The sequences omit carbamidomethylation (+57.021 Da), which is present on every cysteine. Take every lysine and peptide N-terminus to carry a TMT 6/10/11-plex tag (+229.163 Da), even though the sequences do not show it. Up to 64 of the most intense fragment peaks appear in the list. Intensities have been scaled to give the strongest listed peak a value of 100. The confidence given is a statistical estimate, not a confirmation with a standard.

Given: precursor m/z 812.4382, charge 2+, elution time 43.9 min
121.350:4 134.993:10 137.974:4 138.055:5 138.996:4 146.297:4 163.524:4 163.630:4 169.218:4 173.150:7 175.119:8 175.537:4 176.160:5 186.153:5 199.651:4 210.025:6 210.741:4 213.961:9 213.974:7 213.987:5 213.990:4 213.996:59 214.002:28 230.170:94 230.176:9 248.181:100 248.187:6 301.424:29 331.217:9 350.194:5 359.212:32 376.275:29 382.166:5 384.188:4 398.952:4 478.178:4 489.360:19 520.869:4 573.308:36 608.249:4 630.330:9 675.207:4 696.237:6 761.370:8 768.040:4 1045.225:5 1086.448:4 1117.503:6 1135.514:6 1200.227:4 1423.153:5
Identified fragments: y(1) +K at 376.28, y(2) +I at 489.36, b(1) +E at 359.21, b(3) +VD at 573.31, b(4) +G at 630.33, b(5) +M at 761.37, b(9) at 1135.51, b(9)-H2O at 1117.50, a(1) at 331.22, whole tag at 230.17
Sequences that fit:
#1 EVDGMGTSEIK 0.99
Modified residues: only the fixed ones; Chemical formula: C63[13C]8H120N14[15N]2O24S; Precursor error: +1.7 ppm; Intensity explained: 38%; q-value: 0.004; Protein match: Ryanodine receptor 2 (Ryr2, E9Q401); Residues: 345-355

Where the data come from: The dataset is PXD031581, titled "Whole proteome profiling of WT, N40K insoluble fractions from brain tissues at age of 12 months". Source organism: Mus musculus. Sample conditions: run type: fraction series; material: hippocampus; time: 12 months of age; extract: RIPA-insoluble fraction (8 M urea, 2% SDS); tmt mix: wild type and N40K transgenic; fraction: 28. Digest: trypsin. Instrument: Q Exactive HF, HCD.